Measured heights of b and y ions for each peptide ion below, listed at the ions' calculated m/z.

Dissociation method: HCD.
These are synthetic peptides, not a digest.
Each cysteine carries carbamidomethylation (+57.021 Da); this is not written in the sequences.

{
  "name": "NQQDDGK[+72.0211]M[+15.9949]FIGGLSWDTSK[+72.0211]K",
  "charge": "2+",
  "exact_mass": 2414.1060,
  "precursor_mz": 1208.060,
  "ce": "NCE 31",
  "mzs": [147.113, 243.109, 347.229, 371.167, 434.261, 486.194, 535.309, 601.221, 632.333, 633.277, 650.336, 690.298, 790.357, 836.415, 858.359, 879.443, 923.447, 965.467, 991.433, 1005.394, 1022.980, 1036.531, 1087.010, 1093.552, 1150.574, 1152.463, 1263.658, 1265.547, 1322.568, 1410.726, 1492.674, 1557.762, 1757.878, 1814.899],
  "intensities": [13, 20, 18, 11, 22, 7, 17, 8, 4, 1, 23, 1, 2, 9, 11, 3, 37, 1, 2, 11, 3, 1, 4, 10, 100, 5, 17, 6, 1, 16, 1, 15, 2, 6],
  "ion": ["y1", "b2", "y2", "b3", "y3", "b4", "y4", "b5", "y11++", "b10++", "y5", "b12++", "b14++", "y6", "b7", "y14++", "y7", "y16++", "b17++", "b8", "y17++", "y8", "y18++", "y9", "y10", "b9", "y11", "b10", "b11", "y12", "b13", "y13", "y14", "y15"]
}

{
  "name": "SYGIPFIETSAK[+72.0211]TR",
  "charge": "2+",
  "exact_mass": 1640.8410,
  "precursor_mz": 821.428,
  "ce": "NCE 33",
  "mzs": [175.119, 251.103, 276.167, 308.124, 421.208, 476.283, 547.320, 611.327, 634.352, 735.400, 778.413, 864.442, 977.526, 1124.595, 1221.647, 1391.753],
  "intensities": [8, 24, 2, 53, 2, 3, 2, 5, 5, 11, 3, 22, 14, 8, 100, 3],
  "ion": ["y1", "b2", "y2", "b3", "b4", "y3", "y4", "y10++", "y5", "y6", "b7", "y7", "y8", "y9", "y10", "y12"]
}

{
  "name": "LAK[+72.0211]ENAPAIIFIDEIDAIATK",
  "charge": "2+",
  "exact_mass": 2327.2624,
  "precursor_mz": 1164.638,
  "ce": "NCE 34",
  "mzs": [147.113, 185.128, 248.160, 319.198, 385.245, 432.282, 503.319, 514.287, 618.346, 628.330, 699.367, 731.414, 731.430, 796.420, 860.472, 975.499, 980.541, 1088.583, 1235.652, 1348.736, 1629.910],
  "intensities": [12, 13, 17, 43, 100, 14, 42, 22, 25, 9, 34, 11, 11, 4, 19, 24, 7, 12, 32, 26, 38],
  "ion": ["y1", "b2", "y2", "y3", "b3", "y4", "y5", "b4", "y6", "b5", "b6", "y13++", "y7", "b7", "y8", "y9", "b9", "y10", "y11", "y12", "y15"]
}